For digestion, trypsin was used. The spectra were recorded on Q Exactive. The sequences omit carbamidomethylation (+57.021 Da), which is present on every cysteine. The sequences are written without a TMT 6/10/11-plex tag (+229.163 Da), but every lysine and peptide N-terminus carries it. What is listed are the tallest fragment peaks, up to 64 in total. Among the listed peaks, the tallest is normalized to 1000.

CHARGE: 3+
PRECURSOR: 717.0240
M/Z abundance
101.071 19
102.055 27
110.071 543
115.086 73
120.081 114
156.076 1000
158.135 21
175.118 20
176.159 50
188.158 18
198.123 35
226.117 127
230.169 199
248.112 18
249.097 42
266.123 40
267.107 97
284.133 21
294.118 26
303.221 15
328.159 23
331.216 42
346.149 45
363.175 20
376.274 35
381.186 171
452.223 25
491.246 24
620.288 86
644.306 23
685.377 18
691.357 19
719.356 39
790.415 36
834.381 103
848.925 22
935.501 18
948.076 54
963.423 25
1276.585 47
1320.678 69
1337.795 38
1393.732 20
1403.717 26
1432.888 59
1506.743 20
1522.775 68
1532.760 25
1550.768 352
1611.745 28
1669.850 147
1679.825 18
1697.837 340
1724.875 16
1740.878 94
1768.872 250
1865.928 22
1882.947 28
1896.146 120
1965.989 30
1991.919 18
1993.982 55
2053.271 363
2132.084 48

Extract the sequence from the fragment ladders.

Precursor m/z = 717.0240, charge = 3+, neutral mass = 2148.050 Da.

y ions read from the C-terminal end; the starting point is water plus a proton (19.018):
y1 156.076: +137.058 = H
y2 284.133: +128.057 = Q
y3 381.186: +97.053 = P
y4 452.223: +71.037 = A
Last y ion to whole peptide (MH+): 1696.83 = an unassigned stretch

b series, read from the N-terminus, starting from a proton (1.007):
b1 331.216: +330.209 = T with the terminal +229.16
b2 491.246: +160.030 = C(+57.02)
b3 620.288: +129.042 = E
b4 719.356: +99.068 = V
b5 834.381: +115.025 = D
b6 963.423: +129.042 = E
b7 1320.678: +357.255 = K(+229.16)
b9 1550.768: +230.090 = a gap that could be E + T, or M + V
b10 1697.837: +147.069 = F
b11 1768.872: +71.035 = A
b12 1865.928: +97.056 = P
b13 1993.982: +128.054 = Q
From: last b ion; to: whole peptide (MH+ - H2O); difference: 137.06 = H

That gives TCEVDEK[gap 230.090]FAPQH; these steps do not settle the rest.

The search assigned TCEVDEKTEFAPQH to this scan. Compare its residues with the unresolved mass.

230.090 Da is TE, whose residues add up to 230.090.
Peptide mass: 2148.056 Da (calculated).

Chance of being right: 0.99
Peak identities:
| m/z | ion |
|---|---|
| 101.071 | immonium Q |
| 102.055 | immonium E |
| 110.071 | immonium H |
| 120.081 | immonium F |
| 156.076 | y1 |
| 198.123 | int. PQ-28 |
| 226.117 | int. PQ |
| 230.169 | intact tag |
| 266.123 | y2-18 |
| 267.107 | y2-17 |
| 284.133 | y2 |
| 303.221 | a1 |
| 331.216 | b1 |
| 363.175 | y3-18 |
| 381.186 | y3 |
| 452.223 | y4 |
| 491.246 | b2 |
| 620.288 | b3 |
| 691.357 | a4 |
| 719.356 | b4 |
| 834.381 | b5 |
| 963.423 | b6 |
| 1320.678 | b7 |
| 1403.717 | b8-18 |
| 1522.775 | a9 |
| 1532.760 | b9-18 |
| 1550.768 | b9 |
| 1669.850 | a10 |
| 1679.825 | b10-18 |
| 1697.837 | b10 |
| 1740.878 | a11 |
| 1768.872 | b11 |
| 1865.928 | b12 |
| 1965.989 | a13 |
| 1993.982 | b13 |